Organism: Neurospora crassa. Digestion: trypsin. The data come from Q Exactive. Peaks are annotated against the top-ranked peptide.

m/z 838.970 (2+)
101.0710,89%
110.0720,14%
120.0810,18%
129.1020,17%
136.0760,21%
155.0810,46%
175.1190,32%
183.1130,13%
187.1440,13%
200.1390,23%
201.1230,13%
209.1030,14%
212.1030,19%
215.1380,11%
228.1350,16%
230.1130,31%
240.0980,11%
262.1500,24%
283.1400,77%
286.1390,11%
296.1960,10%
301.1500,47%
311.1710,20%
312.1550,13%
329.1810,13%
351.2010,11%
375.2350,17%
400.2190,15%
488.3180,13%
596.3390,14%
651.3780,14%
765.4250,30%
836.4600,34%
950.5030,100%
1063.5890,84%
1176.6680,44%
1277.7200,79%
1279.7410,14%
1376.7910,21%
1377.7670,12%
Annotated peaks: y1 +R at 175.1190, y2 +S at 262.1500, y3 +L at 375.2350, y4 +L at 488.3180, y5 +Y at 651.3780, y6 +N at 765.4250, y7 +A at 836.4600, y8 +N at 950.5030, y9 +L at 1063.5890, y10 +L at 1176.6680, y11 +T at 1277.7200, y12 +V at 1376.7910, b3 +ATQ at 301.1500, b4 +V at 400.2190, b2-H2O at 155.0810, b3-H2O at 283.1400, b6-H2O at 596.3390, int. VT-H2O at 183.1130, int. TL-CO at 187.1440, int. QV-CO at 200.1390, int. VT at 201.1230, int. TQ-H2O at 212.1030, int. TL at 215.1380, int. QV at 228.1350, int. TQ at 230.1130, int. TQV-H2O at 311.1710, int. TQV at 329.1810, imm. Q at 101.0710, imm. Y at 136.0760
Best candidate: ATQVTLLNANYLLSR
Reliability: almost certain
Modifications: none; Molecular formula: C74H125N21O23; Intensity explained: 87%; Organism: Neurospora crassa; Neutral mass: 1675.925 Da; Residues the ladder does not order: A1-Q3